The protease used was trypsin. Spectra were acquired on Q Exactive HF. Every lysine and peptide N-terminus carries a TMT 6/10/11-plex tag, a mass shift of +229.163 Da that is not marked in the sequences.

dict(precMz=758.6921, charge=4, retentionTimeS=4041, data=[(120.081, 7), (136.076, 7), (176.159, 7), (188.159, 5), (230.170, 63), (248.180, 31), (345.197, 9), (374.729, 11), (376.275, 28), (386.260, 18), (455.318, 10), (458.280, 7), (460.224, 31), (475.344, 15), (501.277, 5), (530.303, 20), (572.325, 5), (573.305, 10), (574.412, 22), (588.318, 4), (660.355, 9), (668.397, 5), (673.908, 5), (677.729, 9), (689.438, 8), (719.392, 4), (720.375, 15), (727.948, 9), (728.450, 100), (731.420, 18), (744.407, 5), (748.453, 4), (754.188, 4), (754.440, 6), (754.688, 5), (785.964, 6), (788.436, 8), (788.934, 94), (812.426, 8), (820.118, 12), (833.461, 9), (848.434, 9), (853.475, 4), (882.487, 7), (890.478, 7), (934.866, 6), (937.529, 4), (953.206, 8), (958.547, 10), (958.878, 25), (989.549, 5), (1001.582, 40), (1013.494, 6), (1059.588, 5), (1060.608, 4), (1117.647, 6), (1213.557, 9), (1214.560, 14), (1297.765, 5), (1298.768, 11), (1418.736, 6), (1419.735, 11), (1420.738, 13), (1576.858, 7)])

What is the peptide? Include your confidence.
DDLFLGVKDDPKPSQDVVK
Posterior probability: 99%
Other contenders: none

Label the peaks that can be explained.
120.081 imm F
230.170 intact tag
345.197 b(1)
376.275 y(1)
455.318 int. PK
460.224 b(2)
475.344 y(2)
573.305 b(3)
574.412 y(3)
588.318 int. KDD
673.908 b(8)++
677.729 b(12)+++
689.438 y(4)
720.375 b(4)
728.450 y(9)++
731.420 b(9)++
754.188 precursor-H2O++++
754.440 precursor-NH3++++
754.688 precursor-NH3++++ isotope
785.964 y(10)++
788.934 b(10)++
820.118 b(16)+++
833.461 b(5)
882.487 int. PKPSQD
890.478 b(6)
989.549 b(7)
1001.582 y(7)
1576.858 b(10)

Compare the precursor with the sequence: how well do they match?
We calculate m/z 758.6926, so the error is -0.7 ppm.